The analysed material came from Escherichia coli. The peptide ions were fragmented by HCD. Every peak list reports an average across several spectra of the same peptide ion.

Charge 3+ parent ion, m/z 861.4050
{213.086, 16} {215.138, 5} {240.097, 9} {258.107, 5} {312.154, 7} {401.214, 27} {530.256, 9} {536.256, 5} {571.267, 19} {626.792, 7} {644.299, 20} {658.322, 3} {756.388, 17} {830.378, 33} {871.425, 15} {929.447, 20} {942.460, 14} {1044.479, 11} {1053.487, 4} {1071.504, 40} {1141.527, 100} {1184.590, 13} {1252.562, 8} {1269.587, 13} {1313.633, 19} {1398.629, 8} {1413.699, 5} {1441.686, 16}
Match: ERLEEVN(+0.98)AELEQPDVWNEPER
Assignment confidence: very high
Molecular formula: C110H168N30O42
Source protein: Peptide chain release factor RF2 (prfB, P07012)
Fragment ions: 401.214 y3, 530.256 y4, 644.299 y5, 830.378 y6, 929.447 y7, 1044.479 y8, 1141.527 y9, 571.267 y9^2+, 1269.587 y10, 1398.629 y11, 756.388 b6, 871.425 b7, 942.460 b8, 1071.504 b9, 536.256 b9^2+, 1184.590 b10, 1313.633 b11, 1441.686 b12, 1252.562 y10-17, 626.792 y10-17^2+, 1053.487 b9-18, 1413.699 a12, 213.086 int PD, 240.097 int EQ-18, 258.107 int EQ, 312.154 int PDV